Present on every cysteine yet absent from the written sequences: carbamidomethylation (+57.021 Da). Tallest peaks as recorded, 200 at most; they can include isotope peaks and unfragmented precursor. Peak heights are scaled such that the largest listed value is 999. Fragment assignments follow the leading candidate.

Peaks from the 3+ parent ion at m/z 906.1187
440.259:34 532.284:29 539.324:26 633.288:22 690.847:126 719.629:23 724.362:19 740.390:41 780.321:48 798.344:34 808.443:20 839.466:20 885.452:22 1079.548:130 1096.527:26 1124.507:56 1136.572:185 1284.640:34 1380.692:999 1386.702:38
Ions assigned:
532.284  y5
690.847  y13^2
740.390  y14^2
780.321  b7-H2O
798.344  b7
808.443  y7
1079.548  y10
1124.507  b10
1136.572  y11
1380.692  y13
Match: STFDM(ox)SLPTQIVPFGPSSYLSAQAR
Confidence: fairly confident, 90%
Modified residues: oxidation on M5 | Elemental formula: C121H186N30O39S | Explained intensity: 86% | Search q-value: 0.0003

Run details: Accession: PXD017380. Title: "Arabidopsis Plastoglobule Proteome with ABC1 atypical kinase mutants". The sample comes from Arabidopsis thaliana. The peptides result from digestion with trypsin. Run on Q Exactive.